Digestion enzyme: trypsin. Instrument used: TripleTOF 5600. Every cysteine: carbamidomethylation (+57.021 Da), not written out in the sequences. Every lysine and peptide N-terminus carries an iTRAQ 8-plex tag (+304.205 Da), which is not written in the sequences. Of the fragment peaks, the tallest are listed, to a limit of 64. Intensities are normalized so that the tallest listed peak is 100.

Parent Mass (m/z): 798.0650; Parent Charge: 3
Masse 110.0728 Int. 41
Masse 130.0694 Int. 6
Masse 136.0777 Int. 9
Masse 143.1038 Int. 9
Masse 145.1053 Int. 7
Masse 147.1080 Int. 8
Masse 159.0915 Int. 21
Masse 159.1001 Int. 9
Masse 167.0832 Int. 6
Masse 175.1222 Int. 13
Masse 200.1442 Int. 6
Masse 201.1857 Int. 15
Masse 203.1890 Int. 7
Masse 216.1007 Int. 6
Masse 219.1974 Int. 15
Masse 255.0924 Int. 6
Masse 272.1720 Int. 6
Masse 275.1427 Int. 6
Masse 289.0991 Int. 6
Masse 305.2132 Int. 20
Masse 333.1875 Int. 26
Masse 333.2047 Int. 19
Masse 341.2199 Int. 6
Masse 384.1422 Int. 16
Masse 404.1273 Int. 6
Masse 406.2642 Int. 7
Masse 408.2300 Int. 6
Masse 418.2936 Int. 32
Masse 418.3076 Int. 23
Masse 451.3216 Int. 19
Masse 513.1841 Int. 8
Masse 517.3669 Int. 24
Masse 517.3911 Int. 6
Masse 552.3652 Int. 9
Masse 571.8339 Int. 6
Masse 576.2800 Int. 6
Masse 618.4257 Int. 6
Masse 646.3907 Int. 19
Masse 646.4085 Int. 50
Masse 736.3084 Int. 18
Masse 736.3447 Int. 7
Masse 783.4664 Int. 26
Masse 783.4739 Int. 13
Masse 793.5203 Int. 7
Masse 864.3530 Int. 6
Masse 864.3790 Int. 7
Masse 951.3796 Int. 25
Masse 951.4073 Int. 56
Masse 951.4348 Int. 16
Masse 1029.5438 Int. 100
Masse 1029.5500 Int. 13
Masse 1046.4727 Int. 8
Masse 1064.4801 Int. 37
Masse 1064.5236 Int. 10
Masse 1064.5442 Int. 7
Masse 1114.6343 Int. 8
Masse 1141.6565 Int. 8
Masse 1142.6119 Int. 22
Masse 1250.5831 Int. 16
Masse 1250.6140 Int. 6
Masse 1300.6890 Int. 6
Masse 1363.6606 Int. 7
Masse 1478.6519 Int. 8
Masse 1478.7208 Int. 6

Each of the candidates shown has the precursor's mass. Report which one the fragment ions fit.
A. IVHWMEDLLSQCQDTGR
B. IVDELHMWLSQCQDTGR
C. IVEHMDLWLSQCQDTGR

Answer: C
Series b and y, matched ions: 9 for A, 11 for B and 16 for C.

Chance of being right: 99%
Labelled peaks: 110.0728 is H immonium; 159.0915 is W immonium; 175.1222 is y1; 216.1007 is y4-NH3 2+; 289.0991 is internal QC; 305.2132 is intact tag; 333.1875 is y3; 404.1273 is internal CQD; 418.2936 is b1; 517.3669 is b2; 576.2800 is y5; 646.4085 is b3; 736.3084 is y6; 783.4664 is b4; 864.3530 is y7; 951.4073 is y8; 1029.5438 is b6; 1046.4727 is y9-H2O; 1064.4801 is y9; 1142.6119 is b7; 1250.5831 is y10; 1363.6606 is y11; 1478.6519 is y12